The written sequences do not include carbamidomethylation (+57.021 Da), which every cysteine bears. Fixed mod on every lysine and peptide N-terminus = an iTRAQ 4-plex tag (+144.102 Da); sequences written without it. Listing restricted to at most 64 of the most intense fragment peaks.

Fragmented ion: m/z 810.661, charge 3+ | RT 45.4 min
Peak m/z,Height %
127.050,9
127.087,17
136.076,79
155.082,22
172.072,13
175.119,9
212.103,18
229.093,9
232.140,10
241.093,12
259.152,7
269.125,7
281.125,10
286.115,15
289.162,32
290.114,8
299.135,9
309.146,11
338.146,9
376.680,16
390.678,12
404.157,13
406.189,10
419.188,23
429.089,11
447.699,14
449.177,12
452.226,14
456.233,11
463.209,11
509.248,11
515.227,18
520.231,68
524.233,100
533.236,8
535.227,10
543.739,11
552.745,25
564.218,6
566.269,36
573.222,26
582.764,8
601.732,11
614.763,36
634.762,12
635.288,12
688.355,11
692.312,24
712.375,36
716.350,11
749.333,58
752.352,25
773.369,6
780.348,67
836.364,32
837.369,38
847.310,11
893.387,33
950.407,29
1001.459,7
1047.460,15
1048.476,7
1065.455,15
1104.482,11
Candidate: NM(+15.99)GGPYGGGNYGPGGSGGS(+79.97)GGYGGR
Match confidence: high, 99%
Close rivals: none
Modifications: oxidation on M2 and phosphorylation on S19; Calculated mass: 2428.9614 Da; Share of listed intensity explained: 74%; Cleavages seen: 16 of 24; Protein: Heterogeneous nuclear ribonucleoproteins A2/B1 (HNRNPA2B1, P22626); Precursor neutral mass: 2428.961 Da
Annotation: int(GP-28) (127.087); Y immonium (136.076); int(GP) (155.082); int(GN) (172.072); y1 (175.119); int(GGP) (212.103); int(GGN) (229.093); y2 (232.140); b1 (259.152); int(GPGG) (269.125); int(GGGN) (286.115); y3 (289.162); int(PGGS) (299.135); b2 (406.189); y4 (452.226); b4-64 (456.233); b3 (463.209); y5 (509.248); b4 (520.231); y13-98^2 (524.233); y14-98^2 (552.745); y13-18^2 (564.218); y6 (566.269); y13^2 (573.222); y14^2 (601.732); y7-98 (635.288); y8-98 (692.312); b6-64 (716.350); y9-98 (749.333); a6 (752.352); b7-64 (773.369); b6 (780.348); y10-98 (836.364); b7 (837.369); y9 (847.310); y11-98 (893.387); y12-98 (950.407); b10-64 (1001.459); b10 (1065.455); y14-98 (1104.482)

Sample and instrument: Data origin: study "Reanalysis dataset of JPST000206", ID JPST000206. Taxonomy: Homo sapiens. Proteins were cut into peptides with trypsin. Run on LTQ Orbitrap Velos.